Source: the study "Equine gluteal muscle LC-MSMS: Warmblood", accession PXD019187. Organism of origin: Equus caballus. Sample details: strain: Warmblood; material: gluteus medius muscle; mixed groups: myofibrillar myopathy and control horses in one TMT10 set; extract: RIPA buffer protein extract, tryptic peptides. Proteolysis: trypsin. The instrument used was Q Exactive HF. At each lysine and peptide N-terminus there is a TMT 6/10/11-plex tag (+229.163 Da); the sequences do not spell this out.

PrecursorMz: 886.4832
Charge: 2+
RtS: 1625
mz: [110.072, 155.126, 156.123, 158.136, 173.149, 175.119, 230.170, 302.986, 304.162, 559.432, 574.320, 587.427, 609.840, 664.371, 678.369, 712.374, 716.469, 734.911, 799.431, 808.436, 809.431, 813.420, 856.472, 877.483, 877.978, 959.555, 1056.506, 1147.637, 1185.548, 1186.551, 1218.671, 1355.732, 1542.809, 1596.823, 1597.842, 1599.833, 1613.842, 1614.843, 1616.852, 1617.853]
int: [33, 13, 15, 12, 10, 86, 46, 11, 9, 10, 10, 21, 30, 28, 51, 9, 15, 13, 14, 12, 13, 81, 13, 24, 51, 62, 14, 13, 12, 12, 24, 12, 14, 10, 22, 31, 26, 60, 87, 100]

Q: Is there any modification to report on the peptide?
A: Modifications to report: none.

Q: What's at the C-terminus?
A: R, that is, arginine.

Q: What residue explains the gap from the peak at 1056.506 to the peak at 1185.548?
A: The step is 129.042; glutamate (E) has residue mass 129.043 and matches it.

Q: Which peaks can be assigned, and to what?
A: y1 = 175.119, y2 = 304.162, y6 = 712.374, y7 = 813.420, y9 = 1056.506, y10 = 1185.548, b1 = 587.427, b2 = 716.469, b4 = 959.555, b6 = 1147.637, b6 2+ = 574.320, b7 = 1218.671, b7 2+ = 609.840, b8 = 1355.732, b8 2+ = 678.369, b9 2+ = 734.911, b10 2+ = 799.431, a1 = 559.432, p-H2O 2+ = 877.483, p-NH3 2+ = 877.978, immonium H = 110.072, whole tag = 230.170, y10 iso1 = 1186.551

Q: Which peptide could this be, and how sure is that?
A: KEQDTSAHLER
Probability: 0.99

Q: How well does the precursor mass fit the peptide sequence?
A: By calculation the m/z is 886.4888, which means an error of -6.3 ppm.

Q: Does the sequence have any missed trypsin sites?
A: Yes, 1; the enzyme did not cut after K1.

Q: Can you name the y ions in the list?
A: y1, y2, y6, y7, y9 and y10.

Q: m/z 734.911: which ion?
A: m/z 734.911: b9 2+, the first 9 residues (KEQDTSAHL), charge 2+.